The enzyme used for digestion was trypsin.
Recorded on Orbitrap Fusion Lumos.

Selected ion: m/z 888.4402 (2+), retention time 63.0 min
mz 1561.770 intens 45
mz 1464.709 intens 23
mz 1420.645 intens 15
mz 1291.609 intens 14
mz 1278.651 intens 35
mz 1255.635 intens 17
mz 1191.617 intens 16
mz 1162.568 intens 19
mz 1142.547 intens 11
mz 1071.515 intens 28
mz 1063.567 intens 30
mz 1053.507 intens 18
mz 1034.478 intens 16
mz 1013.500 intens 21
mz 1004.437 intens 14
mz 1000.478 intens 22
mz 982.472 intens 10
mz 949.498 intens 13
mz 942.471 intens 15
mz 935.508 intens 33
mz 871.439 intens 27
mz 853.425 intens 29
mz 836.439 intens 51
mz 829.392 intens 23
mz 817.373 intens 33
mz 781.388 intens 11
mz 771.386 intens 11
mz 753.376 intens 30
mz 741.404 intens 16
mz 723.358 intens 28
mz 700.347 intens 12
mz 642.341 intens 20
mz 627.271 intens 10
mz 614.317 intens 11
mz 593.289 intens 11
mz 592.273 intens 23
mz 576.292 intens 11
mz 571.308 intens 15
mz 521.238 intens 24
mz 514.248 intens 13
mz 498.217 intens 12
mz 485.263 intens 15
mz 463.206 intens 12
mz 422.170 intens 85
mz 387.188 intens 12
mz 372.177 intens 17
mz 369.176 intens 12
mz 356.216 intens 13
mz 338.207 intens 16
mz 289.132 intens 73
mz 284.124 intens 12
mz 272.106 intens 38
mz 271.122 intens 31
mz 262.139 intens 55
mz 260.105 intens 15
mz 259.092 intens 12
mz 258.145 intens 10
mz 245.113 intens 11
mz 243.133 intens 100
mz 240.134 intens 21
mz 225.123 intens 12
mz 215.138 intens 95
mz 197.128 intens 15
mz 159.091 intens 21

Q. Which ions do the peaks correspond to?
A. 243.13 [b2], 215.14 [a2], 422.17 [y3], 289.13 [internal C[Carbamidomethyl]K], 262.14 [y2], 853.43 [b7-H2O], 1071.52 [b9], 871.44 [b7], 521.24 [y4], 592.27 [y5], 1000.48 [b8], 240.13 [internal EK-H2O], 1162.57 [y10], 1053.51 [b9-H2O], 372.18 [internal LEE], 1255.64 [b11], 338.21 [b3-H2O], 1034.48 [y9], 1420.65 [y12], 260.11 [internal VC[Carbamidomethyl]], 485.26 [b4], 1291.61 [y11], 356.22 [b3], 259.09 [internal EE], 225.12 [b2-H2O], 369.18 [internal EEK-H2O], 387.19 [internal EEK], 245.11 [y2-NH3], 258.15 [internal EK], 982.47 [b8-H2O]

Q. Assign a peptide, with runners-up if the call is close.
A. ELLEEKEEALAVC[Carbamidomethyl]KD (high, 99%)
Probable co-eluting peptide: SKPGESQQVLFLC[Carbamidomethyl]QR, charge 2, m/z 888.96; its peaks: 463.21 [y3], 576.29 [y4], 723.36 [y5], 836.44 [y6], 935.51 [y7], 1063.57 [y8], 1191.62 [y9], 1278.65 [y10], 1561.77 [y13]